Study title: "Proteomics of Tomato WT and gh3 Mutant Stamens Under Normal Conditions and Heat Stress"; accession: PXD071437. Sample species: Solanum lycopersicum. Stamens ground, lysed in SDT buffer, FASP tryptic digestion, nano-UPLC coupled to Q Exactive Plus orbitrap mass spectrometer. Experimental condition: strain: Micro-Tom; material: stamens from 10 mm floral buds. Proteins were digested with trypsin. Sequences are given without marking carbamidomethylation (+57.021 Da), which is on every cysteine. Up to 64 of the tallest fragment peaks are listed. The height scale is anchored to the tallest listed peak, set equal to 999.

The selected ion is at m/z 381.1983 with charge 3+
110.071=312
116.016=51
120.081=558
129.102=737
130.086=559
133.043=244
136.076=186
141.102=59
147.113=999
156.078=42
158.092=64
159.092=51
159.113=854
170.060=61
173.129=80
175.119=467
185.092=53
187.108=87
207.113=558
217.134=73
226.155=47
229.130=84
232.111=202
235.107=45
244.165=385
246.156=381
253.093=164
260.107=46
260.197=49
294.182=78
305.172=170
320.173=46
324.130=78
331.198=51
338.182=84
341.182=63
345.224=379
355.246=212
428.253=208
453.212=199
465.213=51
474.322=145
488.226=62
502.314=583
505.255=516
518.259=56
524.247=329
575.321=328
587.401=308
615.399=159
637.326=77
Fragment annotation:
ion	m/z
y1	175.119
y2	246.156
y3	345.224
y4	505.255
b3	338.182
b4	453.212
b5	524.247
b6	637.326
y1-NH3	158.092
y2-NH3	229.130
y4-NH3	488.226
b3-H2O	320.173
a2	173.129
internal HDA	324.130
immonium H	110.071
immonium C(cam)	133.043
Assignment: SIHDALCVAR, 0.99
Modifications: only the fixed ones; Molecular formula: C47H80N16O15S; Error: +1.8 ppm; Intensity explained: 29%; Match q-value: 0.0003; Residues the ladder does not order: S1-H3